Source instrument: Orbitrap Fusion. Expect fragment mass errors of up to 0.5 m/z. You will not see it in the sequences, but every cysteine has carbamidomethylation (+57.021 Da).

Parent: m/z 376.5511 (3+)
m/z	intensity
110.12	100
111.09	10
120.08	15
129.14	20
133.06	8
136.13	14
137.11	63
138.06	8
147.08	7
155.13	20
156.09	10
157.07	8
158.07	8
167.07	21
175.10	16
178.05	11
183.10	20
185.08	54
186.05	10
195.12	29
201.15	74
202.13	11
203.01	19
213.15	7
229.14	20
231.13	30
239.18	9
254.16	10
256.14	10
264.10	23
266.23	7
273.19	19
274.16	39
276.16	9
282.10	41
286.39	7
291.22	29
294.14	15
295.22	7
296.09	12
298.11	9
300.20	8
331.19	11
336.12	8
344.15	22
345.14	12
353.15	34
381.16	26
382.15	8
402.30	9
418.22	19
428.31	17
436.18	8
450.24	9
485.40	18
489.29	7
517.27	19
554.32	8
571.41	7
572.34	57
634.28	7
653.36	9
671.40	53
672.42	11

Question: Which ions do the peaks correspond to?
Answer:
110.12 immonium H
137.11 y1-H2O
155.13 y1
201.15 a2
229.14 b2
273.19 y2-H2O
291.22 y2
336.12 y6++
344.15 b3
428.31 y3
450.24 y8++
485.40 y4
554.32 y5-H2O
572.34 y5
671.40 y6
672.42 y6 M+1

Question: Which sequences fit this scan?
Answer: IDDIVSGHK(+8.01)K(+8.01)
Confidence in the match: 99%

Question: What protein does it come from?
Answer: T-complex protein 1 subunit gamma (CCT3, P49368), residues 519 to 528.

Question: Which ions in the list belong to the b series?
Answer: b2 and b3.

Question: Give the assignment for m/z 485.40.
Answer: m/z 485.40, ion y4, the last 4 residues (GHKK), charge 1+.

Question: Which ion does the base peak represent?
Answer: The peak at m/z 110.12 is immonium H: the immonium ion of histidine.